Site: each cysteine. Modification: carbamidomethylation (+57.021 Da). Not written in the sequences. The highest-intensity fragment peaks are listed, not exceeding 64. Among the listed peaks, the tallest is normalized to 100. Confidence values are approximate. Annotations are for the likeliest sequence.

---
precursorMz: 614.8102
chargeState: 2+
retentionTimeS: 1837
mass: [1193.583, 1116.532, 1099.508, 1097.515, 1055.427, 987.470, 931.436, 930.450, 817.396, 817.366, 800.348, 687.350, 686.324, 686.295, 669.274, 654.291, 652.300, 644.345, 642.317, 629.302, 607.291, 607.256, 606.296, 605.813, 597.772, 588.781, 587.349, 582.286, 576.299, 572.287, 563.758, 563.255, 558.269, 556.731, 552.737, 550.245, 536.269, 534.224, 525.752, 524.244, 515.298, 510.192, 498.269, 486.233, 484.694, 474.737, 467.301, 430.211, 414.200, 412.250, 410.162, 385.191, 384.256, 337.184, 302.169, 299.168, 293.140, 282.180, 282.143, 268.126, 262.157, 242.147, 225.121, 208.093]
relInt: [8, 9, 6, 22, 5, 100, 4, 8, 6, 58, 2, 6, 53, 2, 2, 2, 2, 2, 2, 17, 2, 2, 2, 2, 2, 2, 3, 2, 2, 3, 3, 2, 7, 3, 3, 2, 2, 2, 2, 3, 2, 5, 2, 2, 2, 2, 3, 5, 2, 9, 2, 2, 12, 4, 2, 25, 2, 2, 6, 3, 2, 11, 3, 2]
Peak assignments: [(225.121, "b(2)-NH3"), (242.147, "b(2)"), (282.143, "b(3)-NH3"), (299.168, "b(3)"), (412.250, "b(4)"), (430.211, "int. QGIM"), (558.269, "y(10) 2+"), (572.287, "y(4)"), (605.813, "p-H2O 2+"), (606.296, "p-NH3 2+"), (629.302, "y(5)"), (686.324, "y(6)"), (800.348, "y(7)-NH3"), (817.366, "y(7)"), (930.450, "y(8)"), (987.470, "y(9)")]
Candidate: LQGIMGGYYAR, probability 0.99
Modified residues: none
Elemental formula: C55H85N15O15S
Calculated monoisotopic mass: 1227.6070 Da
Precursor mass error: -1.0 ppm
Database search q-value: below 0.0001
From protein: Glycine--tRNA ligase beta subunit (glyS, A0A0H3C804)
Species: Caulobacter vibrioides
Precursor neutral mass: 1227.606 Da

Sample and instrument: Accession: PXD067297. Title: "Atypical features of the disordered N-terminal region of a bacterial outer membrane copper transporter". The biological source of the sample is Caulobacter vibrioides NA1000. Recorded for this sample: strain: NA1000; medium: PYE. The sample was digested using trypsin. Spectra were acquired on timsTOF Pro.